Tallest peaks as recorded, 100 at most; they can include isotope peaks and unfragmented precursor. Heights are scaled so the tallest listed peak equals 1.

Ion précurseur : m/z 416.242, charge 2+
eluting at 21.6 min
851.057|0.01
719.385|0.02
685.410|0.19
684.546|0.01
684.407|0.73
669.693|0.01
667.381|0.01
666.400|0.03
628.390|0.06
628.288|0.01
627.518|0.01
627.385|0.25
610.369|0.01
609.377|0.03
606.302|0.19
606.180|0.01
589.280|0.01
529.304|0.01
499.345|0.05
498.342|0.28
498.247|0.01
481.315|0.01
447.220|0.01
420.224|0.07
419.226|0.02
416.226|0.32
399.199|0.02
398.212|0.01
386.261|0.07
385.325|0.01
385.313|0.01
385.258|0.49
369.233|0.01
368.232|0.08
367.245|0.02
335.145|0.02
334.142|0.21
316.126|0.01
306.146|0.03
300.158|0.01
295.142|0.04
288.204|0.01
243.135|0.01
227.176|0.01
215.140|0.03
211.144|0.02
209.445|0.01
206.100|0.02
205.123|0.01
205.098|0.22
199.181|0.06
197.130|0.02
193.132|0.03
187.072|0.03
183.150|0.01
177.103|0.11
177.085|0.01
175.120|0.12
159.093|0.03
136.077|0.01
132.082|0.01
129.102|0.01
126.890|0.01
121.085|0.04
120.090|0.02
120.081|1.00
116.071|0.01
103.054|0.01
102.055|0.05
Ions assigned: 175.120 -> y1 +R; 288.204 -> y2 +L; 385.258 -> y3 +P; 498.342 -> y4 +I; 627.385 -> y5 +E; 684.407 -> y6 +G; 205.098 -> b2 +FG; 334.142 -> b3 +E; 367.245 -> y3-H2O; 368.232 -> y3-NH3; 481.315 -> y4-NH3; 609.377 -> y5-H2O; 666.400 -> y6-H2O; 667.381 -> y6-NH3; 177.103 -> a2; 306.146 -> a3; 183.150 -> internal-IP-CO; 187.072 -> internal-GE; 211.144 -> internal-IP; 215.140 -> internal-EI-CO; 243.135 -> internal-EI; 300.158 -> internal-GEI; 102.055 -> imm E; 120.081 -> imm F; 121.085 -> imm F M+1; 206.100 -> b2 M+1; 335.145 -> b3 M+1; 369.233 -> y3-NH3 M+1; 386.261 -> y3 M+1; 499.345 -> y4 M+1; 628.390 -> y5 M+1; 685.410 -> y6 M+1
Call: FGEIPLR [confident, 99%]
Modifications: none | Molecular formula: C39H62N10O10 | Calculated monoisotopic mass: 830.4650 Da | Explained intensity: 81% | Bonds covered: 6 of 6 | Protein: Zinc- or iron-chelating domain containing protein (DEACI_0274, A0A8S0W1P0) | Location: 155-161

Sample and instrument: organism=Acididesulfobacillus acetoxydans. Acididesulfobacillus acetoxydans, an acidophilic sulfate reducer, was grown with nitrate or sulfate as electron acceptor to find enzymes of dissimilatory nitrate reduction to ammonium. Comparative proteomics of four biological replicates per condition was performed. The sample: strain: DSM 29876; material: cells; medium: anoxic basal medium with glycerol and yeast extract; time: mid-exponential phase; treatment: nitrate as electron acceptor (20 mM nitrate). Digestion protease: trypsin. Instrument used: Orbitrap Exploris 480. Fragmentation used: HCD.